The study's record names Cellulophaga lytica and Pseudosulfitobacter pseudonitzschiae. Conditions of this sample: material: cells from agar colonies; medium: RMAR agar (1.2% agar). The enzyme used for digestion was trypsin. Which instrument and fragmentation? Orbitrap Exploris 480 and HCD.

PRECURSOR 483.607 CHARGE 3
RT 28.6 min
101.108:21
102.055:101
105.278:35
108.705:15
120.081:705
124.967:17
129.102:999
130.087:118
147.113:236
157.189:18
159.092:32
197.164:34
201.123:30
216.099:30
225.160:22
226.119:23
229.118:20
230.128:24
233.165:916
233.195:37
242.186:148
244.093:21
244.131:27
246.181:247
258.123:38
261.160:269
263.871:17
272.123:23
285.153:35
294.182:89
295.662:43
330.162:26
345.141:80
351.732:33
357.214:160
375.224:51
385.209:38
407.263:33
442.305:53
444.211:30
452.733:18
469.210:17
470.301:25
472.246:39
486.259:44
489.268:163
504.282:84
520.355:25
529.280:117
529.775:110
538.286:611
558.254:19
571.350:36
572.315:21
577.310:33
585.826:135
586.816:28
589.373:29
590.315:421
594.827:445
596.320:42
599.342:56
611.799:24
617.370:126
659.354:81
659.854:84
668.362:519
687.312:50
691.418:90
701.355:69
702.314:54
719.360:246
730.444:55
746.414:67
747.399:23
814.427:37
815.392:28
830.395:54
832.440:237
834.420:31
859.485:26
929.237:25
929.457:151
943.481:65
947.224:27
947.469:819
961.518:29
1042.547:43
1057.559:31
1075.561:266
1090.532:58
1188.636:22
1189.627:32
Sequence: LFLKDLETNEVK [0.99]
Modifications: none
Formula: C66H109N15O21
Monoisotopic mass: 1447.7922 Da
Matched intensity: 84%
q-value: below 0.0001
Taxon: Cellulophaga lytica
Observed mass: 1447.799 Da
Stretches of unproven order: none
Fragment annotation: 129.102 y1-18, 233.165 a2, 947.469 y8, 120.081 F immonium, 538.286 y9^2, 668.362 y11^2, 594.827 y10^2, 590.315 y5, 261.160 b2, 1075.561 y9, 246.181 y2, 719.360 y6, 832.440 y7, 147.113 y1, 489.268 y4, 357.214 y3-18, 929.457 y8-18, 242.186 internal LK, 585.826 y10-18^2, 617.370 b5, 130.087 y1-17, 529.280 b9-17^2, 529.775 y9-17^2, 102.055 E immonium, 659.854 y11-17^2, 504.282 internal FLKD, 659.354 y11-18^2, 345.141 internal ETN, 730.444 b6, 375.224 y3, 486.259 internal KDLE, 295.662 y5^2, 472.246 y4-17, 814.427 y7-18, 1057.559 b9-17, 216.099 internal TN, 444.211 internal TNEV, 201.123 internal DL-28, 589.373 a5, 244.131 internal KD, 859.485 b7, 470.301 internal LKDL, 244.093 internal NE, 101.108 K immonium, 229.118 internal DL